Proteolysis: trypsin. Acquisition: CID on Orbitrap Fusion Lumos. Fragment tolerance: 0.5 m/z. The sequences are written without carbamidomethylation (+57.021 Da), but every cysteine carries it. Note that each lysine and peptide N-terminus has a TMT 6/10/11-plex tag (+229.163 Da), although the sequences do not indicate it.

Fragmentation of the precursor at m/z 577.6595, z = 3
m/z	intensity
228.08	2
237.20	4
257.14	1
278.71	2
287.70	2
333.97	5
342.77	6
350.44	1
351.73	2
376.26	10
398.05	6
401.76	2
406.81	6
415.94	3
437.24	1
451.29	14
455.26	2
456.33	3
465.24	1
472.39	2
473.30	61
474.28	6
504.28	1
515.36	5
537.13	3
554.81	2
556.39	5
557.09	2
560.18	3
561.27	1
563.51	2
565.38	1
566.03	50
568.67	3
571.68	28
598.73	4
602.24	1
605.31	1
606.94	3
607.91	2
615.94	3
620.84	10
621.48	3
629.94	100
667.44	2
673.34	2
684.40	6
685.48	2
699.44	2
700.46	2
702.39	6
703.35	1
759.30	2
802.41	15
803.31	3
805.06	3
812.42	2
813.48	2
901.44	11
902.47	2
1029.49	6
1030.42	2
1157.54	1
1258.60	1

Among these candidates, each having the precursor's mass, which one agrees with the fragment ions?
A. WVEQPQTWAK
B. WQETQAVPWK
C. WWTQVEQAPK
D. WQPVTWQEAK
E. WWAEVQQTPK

Result: E, WWAEVQQTPK. The b and y ion matches total 3 for A, 4 for B, 8 for C, 2 for D and 16 for E.

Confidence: 99%
Ion assignments: {"376.26": "y1", "473.30": "y2", "237.20": "y2 2+", "702.39": "y4", "415.94": "y5 2+", "802.41": "b4", "901.44": "b5", "451.29": "b5 2+", "1029.49": "b6", "515.36": "b6 2+", "1157.54": "b7", "1258.60": "b8", "629.94": "b8 2+", "684.40": "y4-H2O", "406.81": "y5-H2O 2+", "620.84": "b8-H2O 2+", "571.68": "precursor-H2O 3+", "474.28": "y2 M+1", "685.48": "y4-H2O M+1", "703.35": "y4 M+1", "803.31": "b4 M+1", "902.47": "b5 M+1", "1030.42": "b6 M+1"}